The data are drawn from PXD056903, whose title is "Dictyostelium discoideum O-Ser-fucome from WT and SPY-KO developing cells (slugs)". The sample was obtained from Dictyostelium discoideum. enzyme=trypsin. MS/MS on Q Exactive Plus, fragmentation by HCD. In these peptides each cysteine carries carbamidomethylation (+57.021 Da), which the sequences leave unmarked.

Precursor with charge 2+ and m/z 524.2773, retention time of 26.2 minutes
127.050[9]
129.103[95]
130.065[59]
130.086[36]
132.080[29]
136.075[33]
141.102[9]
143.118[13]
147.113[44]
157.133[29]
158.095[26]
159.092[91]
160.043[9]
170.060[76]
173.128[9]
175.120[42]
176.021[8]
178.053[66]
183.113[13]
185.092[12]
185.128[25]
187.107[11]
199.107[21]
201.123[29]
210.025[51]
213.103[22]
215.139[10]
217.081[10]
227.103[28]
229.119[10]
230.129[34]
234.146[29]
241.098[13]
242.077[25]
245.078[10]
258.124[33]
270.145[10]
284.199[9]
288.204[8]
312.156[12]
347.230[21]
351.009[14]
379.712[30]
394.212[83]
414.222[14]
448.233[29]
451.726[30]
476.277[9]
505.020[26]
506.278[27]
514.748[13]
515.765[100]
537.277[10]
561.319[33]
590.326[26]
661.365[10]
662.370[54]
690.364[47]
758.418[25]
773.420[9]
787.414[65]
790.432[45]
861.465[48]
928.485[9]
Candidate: WAQSVELSK (confidence 99%)
Theoretical neutral mass: 1046.5397 Da; Error: +0.4 ppm; Matched intensity: 34%; Protein match: Clathrin heavy chain (chcA, P25870); Taxon: Dictyostelium discoideum
Explained peaks: 515.765 prec-NH3++ | 129.103 y1-H2O | 159.092 immonium W | 662.370 y6 | 861.465 y8 | 790.432 y7 | 147.113 y1 | 130.086 y1-NH3 | 230.129 a2 | 258.124 b2 | 234.146 y2 | 347.230 y3 | 476.277 y4